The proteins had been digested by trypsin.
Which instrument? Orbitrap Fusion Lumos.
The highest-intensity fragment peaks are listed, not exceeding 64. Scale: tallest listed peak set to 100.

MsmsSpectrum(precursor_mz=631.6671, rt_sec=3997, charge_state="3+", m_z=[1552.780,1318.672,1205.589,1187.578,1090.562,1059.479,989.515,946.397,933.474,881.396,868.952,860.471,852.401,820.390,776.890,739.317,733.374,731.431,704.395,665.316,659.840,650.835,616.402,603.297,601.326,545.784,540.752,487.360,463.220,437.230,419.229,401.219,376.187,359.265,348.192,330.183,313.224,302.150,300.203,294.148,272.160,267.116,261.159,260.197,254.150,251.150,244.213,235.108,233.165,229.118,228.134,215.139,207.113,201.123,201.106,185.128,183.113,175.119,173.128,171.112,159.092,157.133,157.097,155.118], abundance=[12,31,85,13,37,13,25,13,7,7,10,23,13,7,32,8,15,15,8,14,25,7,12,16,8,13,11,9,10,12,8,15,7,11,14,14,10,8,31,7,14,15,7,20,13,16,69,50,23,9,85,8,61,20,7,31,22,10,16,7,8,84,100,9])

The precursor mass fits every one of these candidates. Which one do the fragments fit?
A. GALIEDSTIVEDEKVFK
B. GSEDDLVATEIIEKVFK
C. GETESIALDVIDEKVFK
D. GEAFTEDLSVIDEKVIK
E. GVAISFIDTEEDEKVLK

Answer: E

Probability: 99%
Annotated peaks:
157.097	b(2)+
1205.589	y(10)+
228.134	b(3)+
157.133	int. AI-CO
207.113	int. SF-CO
235.108	int. SF
1090.562	y(9)+
776.890	y(13)++
185.128	int. AI
1318.672	y(11)+
989.515	y(8)+
659.840	y(11)++
860.471	y(7)+
233.165	int. FI-CO
183.113	int. IS-H2O
201.123	int. IS
260.197	y(2)+
173.128	int. IS-CO
603.297	y(10)++
731.431	y(6)+
733.374	y(12)++
330.183	int. ISF-H2O
348.192	int. ISF
272.160	int. AIS
1187.578	y(10)-H2O+
254.150	int. AIS-H2O
545.784	y(9)++
616.402	y(5)+
1552.780	y(13)+
359.265	y(3)+
868.952	y(15)++
463.220	int. SFID
487.360	y(4)+
229.118	int. ID
419.229	int. AISF
261.159	int. FI
376.187	int. FID
650.835	y(11)-H2O++
171.112	int. VA